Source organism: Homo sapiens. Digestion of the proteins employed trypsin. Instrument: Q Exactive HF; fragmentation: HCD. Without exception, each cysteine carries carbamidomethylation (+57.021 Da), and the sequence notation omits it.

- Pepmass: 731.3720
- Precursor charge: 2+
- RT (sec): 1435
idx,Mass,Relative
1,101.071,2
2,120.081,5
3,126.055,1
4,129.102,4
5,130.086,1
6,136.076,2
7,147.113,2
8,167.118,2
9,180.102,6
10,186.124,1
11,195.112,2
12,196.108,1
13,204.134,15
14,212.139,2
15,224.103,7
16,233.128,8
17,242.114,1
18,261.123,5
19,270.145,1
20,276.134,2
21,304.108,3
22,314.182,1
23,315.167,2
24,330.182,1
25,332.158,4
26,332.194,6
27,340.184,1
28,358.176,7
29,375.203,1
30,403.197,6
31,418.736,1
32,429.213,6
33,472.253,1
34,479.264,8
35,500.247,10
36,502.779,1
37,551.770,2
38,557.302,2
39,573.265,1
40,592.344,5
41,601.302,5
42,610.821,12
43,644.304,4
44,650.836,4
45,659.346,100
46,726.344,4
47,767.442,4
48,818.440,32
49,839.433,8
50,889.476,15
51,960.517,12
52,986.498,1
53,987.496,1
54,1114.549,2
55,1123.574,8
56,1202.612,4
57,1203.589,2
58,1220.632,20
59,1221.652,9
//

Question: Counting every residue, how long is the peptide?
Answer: The peptide has 14 residues.

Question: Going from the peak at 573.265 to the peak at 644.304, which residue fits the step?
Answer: The match is alanine (A): gap 71.039, residue mass 71.037.

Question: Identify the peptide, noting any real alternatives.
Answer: GSPPYAAPELFQGK
Chance of being right: 0.99

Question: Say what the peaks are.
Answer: 659.346 = y12++, 818.440 = y7+, 1220.632 = y11+, 889.476 = y8+, 204.134 = y2+, 960.517 = y9+, 610.821 = y11++, 500.247 = internal-PPYAA, 1123.574 = y10+, 479.264 = y4+, 233.128 = internal-PY-CO, 358.176 = internal-PPY, 224.103 = b3-H2O+, 403.197 = internal-PYAA, 429.213 = internal-PPYA, 332.194 = y3+, 261.123 = internal-PY, 120.081 = F immonium, 592.344 = y5+, 650.836 = y12-NH3++, 332.158 = internal-PYA, 644.304 = b7+, 129.102 = y1-H2O+, 1202.612 = y11-H2O+, 136.076 = Y immonium, 147.113 = y1+, 315.167 = y3-NH3+, 195.112 = internal-PP, 101.071 = Q immonium, 276.134 = internal-FQ, 167.118 = internal-PP-CO, 1203.589 = y11-NH3+, 472.253 = y9-NH3++, 573.265 = b6+, 314.182 = y3-H2O+, 242.114 = b3+, 130.086 = y1-NH3+, 186.124 = y2-H2O+

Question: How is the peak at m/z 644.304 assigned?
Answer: Peak at m/z 644.304, assigned b7+: the first 7 residues (GSPPYAA), charge 1+.

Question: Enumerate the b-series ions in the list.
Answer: b3, b6 and b7.

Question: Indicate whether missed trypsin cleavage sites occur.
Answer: None were missed.